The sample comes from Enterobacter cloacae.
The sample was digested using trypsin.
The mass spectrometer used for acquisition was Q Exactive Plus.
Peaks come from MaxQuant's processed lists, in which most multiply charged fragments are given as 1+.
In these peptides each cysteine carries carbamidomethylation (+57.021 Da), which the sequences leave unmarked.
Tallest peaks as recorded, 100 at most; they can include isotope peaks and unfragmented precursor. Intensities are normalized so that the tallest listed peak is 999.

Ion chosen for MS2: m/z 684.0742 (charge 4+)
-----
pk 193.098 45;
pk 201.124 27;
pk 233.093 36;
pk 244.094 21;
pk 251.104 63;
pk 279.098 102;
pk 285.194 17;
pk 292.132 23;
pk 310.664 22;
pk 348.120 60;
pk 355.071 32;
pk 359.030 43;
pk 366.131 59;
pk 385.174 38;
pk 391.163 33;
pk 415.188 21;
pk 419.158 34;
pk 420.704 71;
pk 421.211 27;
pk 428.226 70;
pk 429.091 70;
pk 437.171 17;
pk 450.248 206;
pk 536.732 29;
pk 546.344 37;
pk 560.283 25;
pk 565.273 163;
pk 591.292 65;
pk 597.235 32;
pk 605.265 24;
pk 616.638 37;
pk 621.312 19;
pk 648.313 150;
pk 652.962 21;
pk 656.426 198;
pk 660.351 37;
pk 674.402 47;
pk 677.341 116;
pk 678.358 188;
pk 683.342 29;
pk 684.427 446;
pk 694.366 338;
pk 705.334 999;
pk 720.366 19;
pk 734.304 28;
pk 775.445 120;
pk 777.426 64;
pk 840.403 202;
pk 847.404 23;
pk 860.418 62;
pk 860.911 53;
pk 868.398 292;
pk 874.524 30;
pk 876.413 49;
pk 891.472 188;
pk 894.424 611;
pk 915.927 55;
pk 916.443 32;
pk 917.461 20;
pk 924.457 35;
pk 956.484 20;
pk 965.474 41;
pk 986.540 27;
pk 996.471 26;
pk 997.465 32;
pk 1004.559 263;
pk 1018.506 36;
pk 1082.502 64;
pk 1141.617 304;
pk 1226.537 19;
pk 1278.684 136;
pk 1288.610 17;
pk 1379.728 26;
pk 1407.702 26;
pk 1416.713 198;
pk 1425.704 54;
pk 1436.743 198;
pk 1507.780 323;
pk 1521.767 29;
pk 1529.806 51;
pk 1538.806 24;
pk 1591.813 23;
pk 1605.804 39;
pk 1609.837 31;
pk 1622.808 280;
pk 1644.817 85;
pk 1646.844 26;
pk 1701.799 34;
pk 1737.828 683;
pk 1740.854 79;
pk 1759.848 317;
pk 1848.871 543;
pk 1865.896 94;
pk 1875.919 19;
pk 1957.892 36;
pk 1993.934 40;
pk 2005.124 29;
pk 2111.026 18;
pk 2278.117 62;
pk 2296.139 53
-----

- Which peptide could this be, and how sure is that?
  #1 VRGDYGGYQDDAGTHHLNVLDFQR (0.99)

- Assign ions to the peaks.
  244.094 [int(QD)], 251.104 [int(DY-CO)], 279.098 [int(DY)], 292.132 [int(YQ)], 391.163 [int(DFQ)], 428.226 [b4+], 450.248 [y3+], 565.273 [y4+], 591.292 [b5+], 648.313 [b6+], 652.962 [b18+++], 660.351 [y5-H2O+], 677.341 [a7+], 678.358 [y5+], 705.334 [b7+], 777.426 [y6+], 840.403 [a8+], 860.418 [y15-H2O++], 868.398 [b8+], 891.472 [y7+], 924.457 [y16-H2O++], 986.540 [y8-H2O+], 996.471 [b9+], 1004.559 [y8+], 1141.617 [y9+], 1278.684 [y10+], 1379.728 [y11+], 1436.743 [y12+], 1507.780 [y13+], 1605.804 [y14-NH3+], 1622.808 [y14+], 1737.828 [y15+], 1848.871 [y16-NH3+], 1865.896 [y16+]

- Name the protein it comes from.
  1,4-dihydroxy-2-naphthoyl-CoA synthase (menB, A0A7H8UEQ3), residues 90 to 113.